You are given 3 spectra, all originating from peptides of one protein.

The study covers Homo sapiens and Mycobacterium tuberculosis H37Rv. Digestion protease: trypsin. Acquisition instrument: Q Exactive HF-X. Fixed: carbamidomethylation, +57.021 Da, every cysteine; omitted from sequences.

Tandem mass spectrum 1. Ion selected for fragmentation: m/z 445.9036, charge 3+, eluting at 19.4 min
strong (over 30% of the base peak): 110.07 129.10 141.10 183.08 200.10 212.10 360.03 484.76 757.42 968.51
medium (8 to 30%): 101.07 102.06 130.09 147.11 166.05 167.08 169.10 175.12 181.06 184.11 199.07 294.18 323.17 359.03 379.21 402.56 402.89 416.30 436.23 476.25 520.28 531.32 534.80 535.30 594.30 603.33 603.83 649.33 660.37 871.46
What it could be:
  AQPAPNPEDLKR: 0.99
Peak labels:
- 175.12: y(1)
- 416.30: y(3)
- 531.32: y(4)
- 660.37: y(5)
- 757.42: y(6)
- 379.21: y(6)²⁺
- 871.46: y(7)
- 436.23: y(7)²⁺
- 968.51: y(8)
- 484.76: y(8)²⁺
- 520.28: y(9)²⁺
- 200.10: b(2)
- 476.25: y(8)-NH3²⁺
- 183.08: b(2)-NH3
- 141.10: internal PA-CO
- 169.10: internal PA
- 184.11: internal PN-CO
- 212.10: internal PN
- 101.07: Q immonium
- 102.06: E immonium

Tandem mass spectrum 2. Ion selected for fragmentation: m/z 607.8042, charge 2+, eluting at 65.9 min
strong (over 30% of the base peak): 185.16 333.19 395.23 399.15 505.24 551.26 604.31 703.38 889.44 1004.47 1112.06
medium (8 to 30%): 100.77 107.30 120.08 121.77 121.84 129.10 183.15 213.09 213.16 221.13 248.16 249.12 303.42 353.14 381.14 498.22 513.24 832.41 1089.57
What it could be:
  LPDGEVVGDSAR: 0.99
Peak labels:
- 333.19: y(3)
- 505.24: y(5)
- 604.31: y(6)
- 703.38: y(7)
- 832.41: y(8)
- 889.44: y(9)
- 1004.47: y(10)
- 551.26: y(11)²⁺
- 183.15: a(2)
- 213.09: internal PD
- 399.15: internal PDGE
- 498.22: internal PDGEV

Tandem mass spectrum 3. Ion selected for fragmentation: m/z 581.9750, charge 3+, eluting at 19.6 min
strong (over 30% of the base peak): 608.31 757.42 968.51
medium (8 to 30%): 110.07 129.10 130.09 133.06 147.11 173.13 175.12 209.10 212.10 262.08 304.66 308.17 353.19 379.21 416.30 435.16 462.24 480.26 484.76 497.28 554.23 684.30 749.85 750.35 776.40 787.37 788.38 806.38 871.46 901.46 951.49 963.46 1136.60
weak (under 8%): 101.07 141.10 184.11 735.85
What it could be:
  AHVTAQPAPNPEDLKR: 0.99
Peak labels:
- 175.12: y(1)
- 416.30: y(3)
- 757.42: y(6)
- 379.21: y(6)²⁺
- 871.46: y(7)
- 968.51: y(8)
- 484.76: y(8)²⁺
- 1136.60: y(10)
- 209.10: b(2)
- 308.17: b(3)
- 480.26: b(5)
- 608.31: b(6)
- 304.66: b(6)²⁺
- 353.19: b(7)²⁺
- 776.40: b(8)
- 951.49: y(8)-NH3
- 462.24: b(5)-H2O
- 184.11: internal PN-CO
- 212.10: internal PN
- 101.07: Q immonium
- 110.07: H immonium

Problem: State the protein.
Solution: Alpha-2-macroglobulin (A2M, Q7SIH1, Bos taurus).